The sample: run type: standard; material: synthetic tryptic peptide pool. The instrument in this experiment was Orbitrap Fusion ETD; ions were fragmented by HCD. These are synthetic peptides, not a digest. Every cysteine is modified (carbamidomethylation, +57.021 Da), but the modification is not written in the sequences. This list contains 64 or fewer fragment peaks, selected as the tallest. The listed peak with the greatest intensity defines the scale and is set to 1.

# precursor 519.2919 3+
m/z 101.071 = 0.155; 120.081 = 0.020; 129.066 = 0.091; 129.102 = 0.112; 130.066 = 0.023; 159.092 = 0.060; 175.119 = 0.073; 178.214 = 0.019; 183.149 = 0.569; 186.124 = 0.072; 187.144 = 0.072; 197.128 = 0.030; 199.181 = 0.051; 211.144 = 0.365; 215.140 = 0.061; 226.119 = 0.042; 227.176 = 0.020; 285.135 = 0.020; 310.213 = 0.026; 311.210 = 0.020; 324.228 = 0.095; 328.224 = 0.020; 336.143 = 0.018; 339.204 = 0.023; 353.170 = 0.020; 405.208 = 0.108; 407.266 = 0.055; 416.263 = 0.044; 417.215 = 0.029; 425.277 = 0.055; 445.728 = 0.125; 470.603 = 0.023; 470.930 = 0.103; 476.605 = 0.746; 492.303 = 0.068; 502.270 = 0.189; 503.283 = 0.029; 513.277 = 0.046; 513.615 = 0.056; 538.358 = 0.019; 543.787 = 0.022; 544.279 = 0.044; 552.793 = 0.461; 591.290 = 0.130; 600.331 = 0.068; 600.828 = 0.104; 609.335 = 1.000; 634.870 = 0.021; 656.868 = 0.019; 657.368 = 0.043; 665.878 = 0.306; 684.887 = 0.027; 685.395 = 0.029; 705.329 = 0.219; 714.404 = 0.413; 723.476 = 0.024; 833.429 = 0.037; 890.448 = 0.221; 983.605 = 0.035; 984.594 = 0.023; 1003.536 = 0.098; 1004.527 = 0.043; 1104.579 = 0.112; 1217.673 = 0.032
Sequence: GAPIITLGKNWTER
Match probability: 99%
Modified residues: none | Precursor mass error: +1.3 ppm | Explained intensity: 90% | Bond coverage: 11 of 13 | Measured neutral mass: 1554.854 Da
Interpreted peaks:
ion	m/z
y1 +R	175.12
y3 +TE	405.21
y4 +W	591.29
y5 +N	705.33
y5 2+	353.17
y6 +K	833.43
y6 2+	417.22
y7 +G	890.45
y7 2+	445.73
y8 +L	1003.54
y8 2+	502.27
y9 +T	1104.58
y9 2+	552.79
y10 +I	1217.67
y10 2+	609.34
y11 2+ +I	665.88
y12 2+ +P	714.40
y12 3+	476.61
b2 +GA	129.07
b3 +P	226.12
b4 +I	339.20
y9-H2O 2+	543.79
y9-NH3 2+	544.28
y10-H2O 2+	600.33
y10-NH3 2+	600.83
y11-H2O 2+	656.87
y11-NH3 2+	657.37
a2	101.07
a4	311.21
precursor-NH3 3+	513.62
internal PI-CO	183.15
internal GK	186.12
internal IT-CO	187.14
internal IT-H2O	197.13
internal II-CO	199.18
internal PI	211.14
internal IT	215.14
internal II	227.18
internal IIT-H2O	310.21
internal PII	324.23
internal IIT	328.22
internal PIIT	425.28
internal PIITL	538.36
imm W	159.09
y8 isotope	1004.53